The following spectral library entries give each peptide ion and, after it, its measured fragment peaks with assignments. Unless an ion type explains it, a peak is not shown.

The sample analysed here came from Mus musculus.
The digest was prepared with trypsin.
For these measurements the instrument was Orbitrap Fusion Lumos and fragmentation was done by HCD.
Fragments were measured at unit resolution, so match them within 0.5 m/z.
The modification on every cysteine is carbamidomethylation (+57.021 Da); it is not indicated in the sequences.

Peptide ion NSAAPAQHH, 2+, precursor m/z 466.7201
mz 174.1 abund 197 <a2>
mz 202.1 abund 336 <b2>
mz 273.1 abund 362 <b3>
mz 293.1 abund 156 <y2>
mz 404.1 abund 152 <y3-NH3>
mz 413.1 abund 235 <a5>
mz 457.7 abund 365 <p-H2O++>
mz 589.2 abund 1000 <y5>
mz 590.3 abund 257 <y5 M+1>
mz 660.2 abund 259 <y6>
mz 731.3 abund 247 <y7>
Confidence in the match: secure